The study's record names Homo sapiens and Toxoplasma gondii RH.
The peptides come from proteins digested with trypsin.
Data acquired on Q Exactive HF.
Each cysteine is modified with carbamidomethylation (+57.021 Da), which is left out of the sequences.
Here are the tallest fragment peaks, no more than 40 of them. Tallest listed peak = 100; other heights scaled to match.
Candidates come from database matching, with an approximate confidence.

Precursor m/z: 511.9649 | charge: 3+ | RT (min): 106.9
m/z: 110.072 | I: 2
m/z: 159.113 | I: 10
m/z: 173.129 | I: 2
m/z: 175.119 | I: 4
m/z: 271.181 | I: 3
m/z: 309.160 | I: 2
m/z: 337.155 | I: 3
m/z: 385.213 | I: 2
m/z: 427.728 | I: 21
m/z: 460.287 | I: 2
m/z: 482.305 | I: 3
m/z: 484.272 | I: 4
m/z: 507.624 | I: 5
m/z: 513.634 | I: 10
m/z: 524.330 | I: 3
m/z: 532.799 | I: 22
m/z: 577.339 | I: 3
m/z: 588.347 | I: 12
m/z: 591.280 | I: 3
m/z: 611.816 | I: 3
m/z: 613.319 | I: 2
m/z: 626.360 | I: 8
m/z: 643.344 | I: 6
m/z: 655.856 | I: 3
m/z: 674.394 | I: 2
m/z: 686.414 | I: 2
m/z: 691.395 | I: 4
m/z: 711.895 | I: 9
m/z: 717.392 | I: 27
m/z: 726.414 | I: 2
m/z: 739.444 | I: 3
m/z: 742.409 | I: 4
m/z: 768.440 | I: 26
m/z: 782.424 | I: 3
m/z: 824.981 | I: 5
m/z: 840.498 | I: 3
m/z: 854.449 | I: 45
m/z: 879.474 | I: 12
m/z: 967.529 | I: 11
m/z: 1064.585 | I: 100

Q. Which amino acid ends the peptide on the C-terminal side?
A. Arginine, written R.

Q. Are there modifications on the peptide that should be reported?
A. No modification to report.

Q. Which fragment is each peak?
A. 110.07 = imm H, 159.11 = a(2), 175.12 = y(1), 427.73 = y(7)^2+, 460.29 = y(4), 484.27 = y(8)^2+, 532.80 = y(9)^2+, 588.35 = y(5), 674.39 = y(12)^2+, 717.39 = y(6), 854.45 = y(7), 967.53 = y(8), 1064.59 = y(9)

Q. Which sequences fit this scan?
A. SVGILPIHEQITAR
Reliability: confident
Close rivals: none close

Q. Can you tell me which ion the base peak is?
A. m/z 1064.585 is assigned as y(9), that is, the last 9 residues (PIHEQITAR), charge 1+.

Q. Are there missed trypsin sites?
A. No site was missed.